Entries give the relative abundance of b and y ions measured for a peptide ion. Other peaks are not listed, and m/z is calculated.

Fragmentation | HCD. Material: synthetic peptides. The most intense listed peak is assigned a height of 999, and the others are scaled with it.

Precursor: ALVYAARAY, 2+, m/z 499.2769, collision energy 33
182.081	150	y1
185.128	450	b2
253.118	10	y2
284.197	90	b3
409.219	30	y3
480.257	150	y4
551.294	539	y5
714.357	999	y6
745.436	20	b7
813.425	470	y7
816.473	10	b8
926.509	20	y8

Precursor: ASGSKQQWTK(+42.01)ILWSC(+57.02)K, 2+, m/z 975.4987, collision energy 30
147.113	120	y1
159.076	20	b2
303.130	130	b4
307.143	450	y2
394.175	999	y3
431.225	130	b5
559.283	360	b6
572.791	60	b10²⁺
580.255	839	y4
629.333	60	b11²⁺
685.875	20	b12²⁺
687.342	220	b7
693.339	629	y5
778.915	20	b13²⁺
806.423	270	y6
824.437	110	y12²⁺
867.953	20	y13²⁺
873.421	140	b8
896.464	70	y14²⁺
939.980	40	y15²⁺
974.469	70	b9
1077.576	260	y8
1144.575	120	b10
1257.659	190	b11
1263.655	240	y9
1370.743	140	b12
1391.714	150	y10
1519.773	130	y11
1556.822	40	b13

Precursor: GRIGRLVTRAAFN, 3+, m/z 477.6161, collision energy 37
133.061	999	y1
214.130	215	b2
270.672	705	b5²⁺
280.129	137	y2
327.214	176	b3
376.748	137	b7²⁺
384.235	157	b4
427.272	78	b8²⁺
524.307	157	y9²⁺
540.841	39	b10²⁺
552.817	294	y10²⁺
576.360	98	b11²⁺
578.305	39	y5
609.359	490	y11²⁺
649.894	98	b12²⁺
679.352	235	y6
778.421	157	y7
891.505	118	y8

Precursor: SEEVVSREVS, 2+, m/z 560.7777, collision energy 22
106.050	140	y1
205.118	140	y2
217.082	300	b2
334.161	30	y3
346.124	370	b3
388.219	20	y7²⁺
445.193	340	b4
452.740	70	y8²⁺
458.722	390	b8²⁺
490.262	120	y4
508.256	480	b9²⁺
544.261	160	b5
577.294	869	y5
631.293	30	b6
676.362	999	y6
775.431	370	y7
787.394	70	b7
904.473	380	y8
916.437	549	b8
1015.505	80	b9

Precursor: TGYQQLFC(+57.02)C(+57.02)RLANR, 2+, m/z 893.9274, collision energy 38
159.076	220	b2
175.119	999	y1
289.162	160	y2
322.140	629	b3
360.199	330	y3
450.198	410	b4
473.283	420	y4
548.761	90	y8²⁺
578.257	260	b5
605.303	50	y9²⁺
669.332	100	y10²⁺
691.341	80	b6
733.361	70	y11²⁺
838.409	60	b7
843.404	180	y13²⁺
1498.693	50	b12
1612.736	170	b13